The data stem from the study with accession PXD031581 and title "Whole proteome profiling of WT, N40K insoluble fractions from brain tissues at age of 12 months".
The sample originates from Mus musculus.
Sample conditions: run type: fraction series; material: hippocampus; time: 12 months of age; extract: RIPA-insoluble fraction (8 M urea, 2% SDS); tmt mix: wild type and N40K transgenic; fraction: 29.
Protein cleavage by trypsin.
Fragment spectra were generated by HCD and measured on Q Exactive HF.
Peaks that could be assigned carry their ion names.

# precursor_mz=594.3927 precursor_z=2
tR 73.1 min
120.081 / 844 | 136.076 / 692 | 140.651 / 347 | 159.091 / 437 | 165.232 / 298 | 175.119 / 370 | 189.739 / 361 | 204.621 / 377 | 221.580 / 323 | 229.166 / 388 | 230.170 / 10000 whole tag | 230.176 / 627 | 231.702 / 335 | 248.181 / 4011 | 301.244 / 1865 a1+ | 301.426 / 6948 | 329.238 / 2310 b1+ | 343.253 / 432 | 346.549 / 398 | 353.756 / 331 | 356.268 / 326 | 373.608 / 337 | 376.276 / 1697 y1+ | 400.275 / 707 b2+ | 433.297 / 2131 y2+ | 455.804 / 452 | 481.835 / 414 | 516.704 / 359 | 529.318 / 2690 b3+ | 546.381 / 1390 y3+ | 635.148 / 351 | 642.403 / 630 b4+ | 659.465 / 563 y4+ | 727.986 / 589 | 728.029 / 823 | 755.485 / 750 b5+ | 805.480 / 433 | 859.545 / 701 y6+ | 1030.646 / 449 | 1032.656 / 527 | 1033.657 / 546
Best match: (tmt)-VAELLGK(tmt)
P(correct): 98%
Mods: a TMT 6/10/11-plex tag on the N-terminus and a TMT 6/10/11-plex tag on K7 | Error: +1.5 ppm | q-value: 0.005 | From protein: Tudor domain-containing protein 7 (Tdrd7, Q8K1H1) | Location: 333-339 | Measured neutral mass: 1186.771 Da | Residues the ladder does not order: none